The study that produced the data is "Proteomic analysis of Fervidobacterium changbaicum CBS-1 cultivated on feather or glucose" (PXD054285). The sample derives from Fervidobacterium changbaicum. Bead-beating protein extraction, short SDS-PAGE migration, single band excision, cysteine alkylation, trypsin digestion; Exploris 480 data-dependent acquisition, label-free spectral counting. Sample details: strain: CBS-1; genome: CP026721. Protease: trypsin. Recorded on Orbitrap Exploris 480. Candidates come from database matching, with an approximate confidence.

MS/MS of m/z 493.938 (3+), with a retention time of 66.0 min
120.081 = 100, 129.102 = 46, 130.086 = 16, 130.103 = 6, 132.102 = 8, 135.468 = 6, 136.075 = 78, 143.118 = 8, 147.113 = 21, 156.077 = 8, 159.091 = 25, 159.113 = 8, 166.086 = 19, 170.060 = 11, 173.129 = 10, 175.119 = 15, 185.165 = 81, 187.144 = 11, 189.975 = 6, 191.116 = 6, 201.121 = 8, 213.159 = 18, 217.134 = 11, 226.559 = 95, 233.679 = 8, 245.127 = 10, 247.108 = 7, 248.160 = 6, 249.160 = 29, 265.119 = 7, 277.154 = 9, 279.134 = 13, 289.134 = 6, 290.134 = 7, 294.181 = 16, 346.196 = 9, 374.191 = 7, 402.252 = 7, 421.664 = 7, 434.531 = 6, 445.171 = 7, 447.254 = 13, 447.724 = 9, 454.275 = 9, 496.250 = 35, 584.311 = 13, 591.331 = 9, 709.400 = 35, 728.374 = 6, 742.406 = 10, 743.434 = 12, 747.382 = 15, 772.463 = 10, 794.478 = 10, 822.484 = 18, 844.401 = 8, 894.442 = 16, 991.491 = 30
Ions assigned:
147.113  y1 +K
248.160  y2 +T
447.254  y4 +AQ
584.311  y5 +H
747.382  y6 +Y
374.191  y6²⁺
894.442  y7 +F
447.724  y7²⁺
991.491  y8 +P
496.250  y8²⁺
213.159  b2 +LV
129.102  y1-H2O
130.086  y1-NH3
185.165  a2
217.134  int(PF-CO)
245.127  int(PF)
249.160  int(LY-CO)
277.154  int(LY)
120.081  Imm-F
136.075  Imm-Y
130.103  y1-H2O+i
ID: LVLYPFYHAQTK, probability 0.99
Mods: none
Chemical formula: C73H106N16O17
Calculated monoisotopic mass: 1478.7922 Da
Matched intensity: 55%
From protein: Membrane protein insertase YidC (yidC, A0ABX5QRQ3)
Residues: 263-274
Protein's organism: Fervidobacterium changbaicum
Order not shown by the fragments: L1-V2, L3-Y4, A9-Q10